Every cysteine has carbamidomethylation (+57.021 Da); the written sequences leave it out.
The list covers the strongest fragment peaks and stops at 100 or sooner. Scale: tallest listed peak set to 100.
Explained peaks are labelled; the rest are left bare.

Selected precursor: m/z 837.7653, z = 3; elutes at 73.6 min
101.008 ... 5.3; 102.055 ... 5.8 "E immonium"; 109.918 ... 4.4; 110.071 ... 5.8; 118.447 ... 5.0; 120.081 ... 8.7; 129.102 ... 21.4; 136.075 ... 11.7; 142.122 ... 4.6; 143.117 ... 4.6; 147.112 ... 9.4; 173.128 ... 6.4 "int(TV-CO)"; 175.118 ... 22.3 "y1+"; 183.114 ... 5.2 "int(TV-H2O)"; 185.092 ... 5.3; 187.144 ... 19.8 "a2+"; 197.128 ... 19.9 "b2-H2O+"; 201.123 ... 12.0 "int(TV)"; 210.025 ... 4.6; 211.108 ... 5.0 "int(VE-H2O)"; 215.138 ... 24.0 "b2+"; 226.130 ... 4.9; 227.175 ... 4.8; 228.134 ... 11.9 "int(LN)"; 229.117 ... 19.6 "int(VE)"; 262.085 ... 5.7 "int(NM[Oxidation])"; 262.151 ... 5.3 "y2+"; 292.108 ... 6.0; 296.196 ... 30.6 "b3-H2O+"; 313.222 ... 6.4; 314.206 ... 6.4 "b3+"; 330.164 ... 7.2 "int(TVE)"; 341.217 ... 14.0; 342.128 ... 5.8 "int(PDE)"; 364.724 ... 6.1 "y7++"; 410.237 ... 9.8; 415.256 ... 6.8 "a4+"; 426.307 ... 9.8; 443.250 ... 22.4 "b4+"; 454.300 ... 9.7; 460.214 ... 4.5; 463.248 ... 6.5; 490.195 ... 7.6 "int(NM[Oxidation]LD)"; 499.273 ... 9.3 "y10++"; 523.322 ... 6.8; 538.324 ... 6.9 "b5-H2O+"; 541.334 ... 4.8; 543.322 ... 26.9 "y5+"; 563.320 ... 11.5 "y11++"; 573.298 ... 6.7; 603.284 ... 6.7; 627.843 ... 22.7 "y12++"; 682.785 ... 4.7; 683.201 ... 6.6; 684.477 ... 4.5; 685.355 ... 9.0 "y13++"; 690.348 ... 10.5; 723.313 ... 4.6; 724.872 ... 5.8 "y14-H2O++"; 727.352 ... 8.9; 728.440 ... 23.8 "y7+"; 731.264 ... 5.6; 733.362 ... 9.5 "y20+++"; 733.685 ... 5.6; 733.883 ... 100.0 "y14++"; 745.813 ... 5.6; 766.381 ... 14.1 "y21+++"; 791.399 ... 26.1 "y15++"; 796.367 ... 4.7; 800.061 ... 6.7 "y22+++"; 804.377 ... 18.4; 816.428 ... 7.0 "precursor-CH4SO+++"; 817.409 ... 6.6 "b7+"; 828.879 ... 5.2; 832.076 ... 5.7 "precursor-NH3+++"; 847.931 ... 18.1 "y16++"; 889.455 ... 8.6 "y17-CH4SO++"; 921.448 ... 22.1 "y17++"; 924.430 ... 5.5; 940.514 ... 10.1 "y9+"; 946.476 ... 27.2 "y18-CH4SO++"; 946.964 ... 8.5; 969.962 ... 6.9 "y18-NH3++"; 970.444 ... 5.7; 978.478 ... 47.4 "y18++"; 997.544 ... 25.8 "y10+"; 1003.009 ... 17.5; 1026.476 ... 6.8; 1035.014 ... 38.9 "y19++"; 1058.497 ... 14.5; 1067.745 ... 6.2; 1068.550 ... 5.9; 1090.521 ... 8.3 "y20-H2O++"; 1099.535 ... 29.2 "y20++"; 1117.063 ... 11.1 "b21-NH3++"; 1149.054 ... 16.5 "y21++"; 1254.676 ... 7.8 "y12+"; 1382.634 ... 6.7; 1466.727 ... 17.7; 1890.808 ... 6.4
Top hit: LTVELNM[Oxidation]LDPDEKGPDGKPLASR - secure
PTMs: oxidation on M7
Elemental formula: C107H179N29O38S
Theoretical neutral mass: 2510.2687 Da
Precursor mass error: +2.2 ppm
Share of listed intensity explained: 69%
Bonds covered: 18 of 22
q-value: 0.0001
Source protein: Peroxiredoxin (AXG93_1487s1140, A0A176WN47)
Organism: Marchantia polymorpha
Precursor neutral mass: 2510.274 Da
Order not shown by the fragments: P15-D16, G17-K18, P19-A21

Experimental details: The sample is from Marchantia polymorpha. Sample details: run type: fraction series; material: thallus with rhizoids; pooled conditions: Tak-1, Tak-2, Mpfer-1, Mpmri-1; extract: strong cation exchange fractionation; fraction: SCX fraction 7. Digestion protease: trypsin. Note that the data were acquired on Q Exactive Plus with HCD fragmentation.